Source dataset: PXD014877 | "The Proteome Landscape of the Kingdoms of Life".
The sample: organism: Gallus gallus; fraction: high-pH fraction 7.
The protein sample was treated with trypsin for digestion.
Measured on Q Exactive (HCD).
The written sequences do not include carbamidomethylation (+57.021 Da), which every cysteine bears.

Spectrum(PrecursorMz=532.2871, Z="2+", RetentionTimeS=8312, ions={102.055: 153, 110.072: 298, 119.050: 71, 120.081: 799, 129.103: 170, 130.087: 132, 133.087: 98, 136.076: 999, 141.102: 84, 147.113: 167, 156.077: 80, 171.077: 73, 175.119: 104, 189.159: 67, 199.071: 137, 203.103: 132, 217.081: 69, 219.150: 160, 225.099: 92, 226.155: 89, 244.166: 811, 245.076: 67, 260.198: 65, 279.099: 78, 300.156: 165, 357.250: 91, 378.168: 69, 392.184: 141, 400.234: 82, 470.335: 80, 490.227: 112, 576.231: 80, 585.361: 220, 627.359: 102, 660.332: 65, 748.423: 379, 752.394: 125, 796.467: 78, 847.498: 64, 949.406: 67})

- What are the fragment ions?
  y1 +K (147.11), y2 +P (244.17), y3 +L (357.25), y4 +L (470.34), y5 +D (585.36), y6 +Y (748.42), y7 +V (847.50), b2 +ES (217.08), y1-H2O (129.10), y1-NH3 (130.09), y2-H2O (226.16), b2-H2O (199.07), b5-H2O (576.23), a1 (102.06), int YD (279.10), int VYD (378.17), int YDL (392.18), imm(Y) (136.08)

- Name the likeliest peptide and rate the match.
  ESVYDLLPK (0.99)

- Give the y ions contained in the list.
  y1, y2, y3, y4, y5, y6 and y7.